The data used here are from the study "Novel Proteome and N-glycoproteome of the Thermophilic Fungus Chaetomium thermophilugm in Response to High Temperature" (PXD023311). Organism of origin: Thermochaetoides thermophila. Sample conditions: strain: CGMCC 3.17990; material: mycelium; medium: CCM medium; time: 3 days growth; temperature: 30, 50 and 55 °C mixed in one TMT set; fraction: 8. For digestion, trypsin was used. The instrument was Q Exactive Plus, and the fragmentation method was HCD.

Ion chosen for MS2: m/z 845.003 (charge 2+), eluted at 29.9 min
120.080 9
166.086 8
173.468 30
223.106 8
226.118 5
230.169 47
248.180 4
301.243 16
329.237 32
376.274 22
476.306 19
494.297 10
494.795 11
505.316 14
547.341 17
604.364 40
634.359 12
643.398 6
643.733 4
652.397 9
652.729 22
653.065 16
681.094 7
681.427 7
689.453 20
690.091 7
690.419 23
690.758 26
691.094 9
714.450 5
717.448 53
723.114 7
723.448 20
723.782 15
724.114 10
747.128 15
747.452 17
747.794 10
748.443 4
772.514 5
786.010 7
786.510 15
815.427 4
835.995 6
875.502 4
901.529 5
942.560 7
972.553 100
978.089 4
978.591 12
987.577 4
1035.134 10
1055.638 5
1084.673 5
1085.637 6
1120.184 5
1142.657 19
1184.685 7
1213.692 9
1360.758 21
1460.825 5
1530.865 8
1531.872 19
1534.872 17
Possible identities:
  (tmt)-VFAGLPQLEEK(tmt) (99%)
Chemical formula: C73[13C]8H131N15[15N]2O21; Calculated monoisotopic mass: 1687.9915 Da; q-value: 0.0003; Neutral mass: 1687.991 Da; Stretches of unproven order: none
Peaks accounted for: imm(F) (120.080), int PQ (226.118), intact tag (230.169), a1+ (301.243), b1+ (329.237), y1+ (376.274), b2+ (476.306), y2+ (505.316), b3+ (547.341), b4+ (604.364), y3+ (634.359), a5+ (689.453), b5+ (717.448), prec-H2O++ (835.995), y5+ (875.502), b7+ (942.560), y6+ (972.553), b8+ (1055.638), y7+ (1085.637), y8+ (1142.657), b9+ (1184.685), y9+ (1213.692), y10+ (1360.758)